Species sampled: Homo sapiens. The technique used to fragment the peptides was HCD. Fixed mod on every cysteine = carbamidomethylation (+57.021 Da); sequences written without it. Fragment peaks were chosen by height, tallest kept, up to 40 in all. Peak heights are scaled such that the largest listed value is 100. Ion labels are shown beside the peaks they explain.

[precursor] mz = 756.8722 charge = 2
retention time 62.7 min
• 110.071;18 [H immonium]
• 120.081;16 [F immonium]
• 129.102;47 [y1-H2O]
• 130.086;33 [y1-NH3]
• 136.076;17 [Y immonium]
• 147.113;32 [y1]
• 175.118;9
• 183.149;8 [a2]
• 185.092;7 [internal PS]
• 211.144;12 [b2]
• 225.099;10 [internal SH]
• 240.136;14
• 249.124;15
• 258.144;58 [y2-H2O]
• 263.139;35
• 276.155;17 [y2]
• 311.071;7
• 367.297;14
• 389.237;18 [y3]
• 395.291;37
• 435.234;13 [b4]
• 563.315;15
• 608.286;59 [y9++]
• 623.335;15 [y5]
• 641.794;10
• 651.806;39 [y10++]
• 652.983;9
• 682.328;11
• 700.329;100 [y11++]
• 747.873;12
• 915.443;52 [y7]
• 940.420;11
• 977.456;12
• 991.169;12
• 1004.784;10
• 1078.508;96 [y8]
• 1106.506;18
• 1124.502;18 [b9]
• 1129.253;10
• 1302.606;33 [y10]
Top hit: LPSHYYESFLEK
Posterior probability: 99%
Modifications: none
Calculated mass: 1511.7296 Da
Error: +0.1 ppm
Observed mass: 1511.730 Da
Residues whose order the peaks leave open: Y6-E7, S8-F9